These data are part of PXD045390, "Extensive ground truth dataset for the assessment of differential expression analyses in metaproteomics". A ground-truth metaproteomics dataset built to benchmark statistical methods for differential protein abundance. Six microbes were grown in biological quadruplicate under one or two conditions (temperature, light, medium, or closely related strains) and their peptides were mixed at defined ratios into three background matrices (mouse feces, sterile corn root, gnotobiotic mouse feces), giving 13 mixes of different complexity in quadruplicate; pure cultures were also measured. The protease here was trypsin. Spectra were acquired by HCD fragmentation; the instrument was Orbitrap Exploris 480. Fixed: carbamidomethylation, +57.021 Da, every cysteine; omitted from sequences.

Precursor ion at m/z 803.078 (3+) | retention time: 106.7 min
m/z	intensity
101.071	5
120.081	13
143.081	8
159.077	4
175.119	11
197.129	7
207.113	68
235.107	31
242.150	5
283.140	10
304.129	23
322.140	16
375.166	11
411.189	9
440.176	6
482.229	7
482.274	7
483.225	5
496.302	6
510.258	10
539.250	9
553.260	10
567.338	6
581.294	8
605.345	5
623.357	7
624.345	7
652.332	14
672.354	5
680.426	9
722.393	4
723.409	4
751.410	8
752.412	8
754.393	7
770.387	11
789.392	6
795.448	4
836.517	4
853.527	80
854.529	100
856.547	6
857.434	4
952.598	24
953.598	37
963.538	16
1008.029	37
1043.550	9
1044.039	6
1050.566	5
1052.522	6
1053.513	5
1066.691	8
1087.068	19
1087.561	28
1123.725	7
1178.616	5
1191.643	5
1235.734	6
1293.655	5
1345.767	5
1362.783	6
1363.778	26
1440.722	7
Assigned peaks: 175.12 = y1, 496.30 = y4, 567.34 = y5, 680.43 = y6, 795.45 = y7, 963.54 = y9, 482.27 = y9^2+, 1050.57 = y10, 1178.62 = y11, 1293.66 = y12, 1440.72 = y13, 789.39 = y14^2+, 1008.03 = y18^2+, 1043.55 = y19^2+, 1087.07 = y20^2+, 235.11 = b2, 322.14 = b3, 304.13 = b3-18, 375.17 = b4-18, 207.11 = a2, 101.07 = immonium Q, 120.08 = immonium F, 1087.56 = y20^2+ M+1
Putative IDs: {"SFSAPINLHFDQSPADLAHLAR": 0.99}
Modifications: none; Calculated monoisotopic mass: 2406.2080 Da; Matched intensity: 40%; Backbone bonds with an ion: 14 of 21; Precursor neutral mass: 2406.212 Da; Order not fixed by the main ion series: S1-F2, P5-L8, P14-A15, H19-A21